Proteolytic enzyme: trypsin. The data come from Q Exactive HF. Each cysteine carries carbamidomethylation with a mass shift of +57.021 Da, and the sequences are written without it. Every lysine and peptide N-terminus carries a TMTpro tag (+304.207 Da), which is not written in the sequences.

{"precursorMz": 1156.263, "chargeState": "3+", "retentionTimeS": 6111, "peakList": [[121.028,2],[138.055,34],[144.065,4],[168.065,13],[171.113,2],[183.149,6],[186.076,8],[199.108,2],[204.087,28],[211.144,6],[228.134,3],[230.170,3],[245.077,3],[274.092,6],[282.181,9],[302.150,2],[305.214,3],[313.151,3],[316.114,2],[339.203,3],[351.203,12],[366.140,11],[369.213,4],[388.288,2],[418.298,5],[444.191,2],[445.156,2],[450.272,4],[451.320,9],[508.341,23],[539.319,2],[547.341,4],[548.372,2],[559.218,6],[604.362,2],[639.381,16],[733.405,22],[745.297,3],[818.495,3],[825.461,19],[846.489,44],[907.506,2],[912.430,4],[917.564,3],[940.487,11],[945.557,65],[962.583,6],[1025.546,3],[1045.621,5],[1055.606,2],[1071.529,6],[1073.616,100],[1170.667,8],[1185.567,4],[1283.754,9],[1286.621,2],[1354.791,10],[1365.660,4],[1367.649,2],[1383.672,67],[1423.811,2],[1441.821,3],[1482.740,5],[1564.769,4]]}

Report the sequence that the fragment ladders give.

The uncharged mass of the precursor at m/z 1156.263 (3+) is 3465.767 Da.

The y series goes from the C-terminus, and its starting value is water plus a proton (19.018):
y1 451.320: +432.302 = K(+304.21)
y2 508.341: +57.021 = G
y3 639.381: +131.040 = M
y4 825.461: +186.080 = W
y5 940.487: +115.026 = D
y6 1071.529: +131.042 = M
y7 1185.567: +114.038 = N
y8 1286.621: +101.054 = T
y9 1383.672: +97.051 = P
y10 1482.740: +99.068 = V
The gap from the last y ion to the whole peptide (MH+) is 1984.03, which corresponds to a stretch that the mass alone does not identify

b series, N-terminal end first, starting from the mass of a proton (1.007):
b1 418.298: +417.291 = L/I with the terminal +304.21
b2 547.341: +129.043 = E
b3 604.362: +57.021 = G
b4 733.405: +129.043 = E
b5 846.489: +113.084 = L/I
b6 945.557: +99.068 = V
b7 1073.616: +128.059 = Q
b8 1170.667: +97.051 = P
b9 1283.754: +113.087 = L/I
b10 1354.791: +71.037 = A
b11 1441.821: +87.030 = S

Between the cleavages of b 1441.821 and y 1482.740, by the precursor mass: 543.22 = a stretch that the mass alone does not identify

That gives LEGELVQPLAS[gap 543.22]VPTNMDWMGK; these steps do not settle the rest. I and L are not distinguished.

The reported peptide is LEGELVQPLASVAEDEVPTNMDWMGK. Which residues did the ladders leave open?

543.22: VAEDE, 543.218 by calculation
Total: 3465.766 Da calculated, 3465.767 Da from the precursor.

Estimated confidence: near certain
Identified fragments: 451.320 -> y1; 508.341 -> y2; 639.381 -> y3; 825.461 -> y4; 940.487 -> y5; 1071.529 -> y6; 1185.567 -> y7; 1286.621 -> y8; 1383.672 -> y9; 1482.740 -> y10; 418.298 -> b1; 547.341 -> b2; 604.362 -> b3; 733.405 -> b4; 846.489 -> b5; 945.557 -> b6; 1073.616 -> b7; 1170.667 -> b8; 1283.754 -> b9; 1354.791 -> b10; 1441.821 -> b11; 1365.660 -> y9-H2O; 1055.606 -> b7-H2O; 1423.811 -> b11-H2O; 818.495 -> a5; 917.564 -> a6; 1045.621 -> a7; 171.113 -> int. VA; 183.149 -> int. PL-CO; 199.108 -> int. PT; 211.144 -> int. PL; 228.134 -> int. VQ; 245.077 -> int. ED; 282.181 -> int. PLA; 313.151 -> int. PTN; 316.114 -> int. EGE; 339.203 -> int. QPL; 369.213 -> int. PLAS; 444.191 -> int. PTNM; 445.156 -> int. AEDE; 539.319 -> int. PLASVA; 559.218 -> int. PTNMD; 745.297 -> int. PTNMDW; 305.214 -> whole tag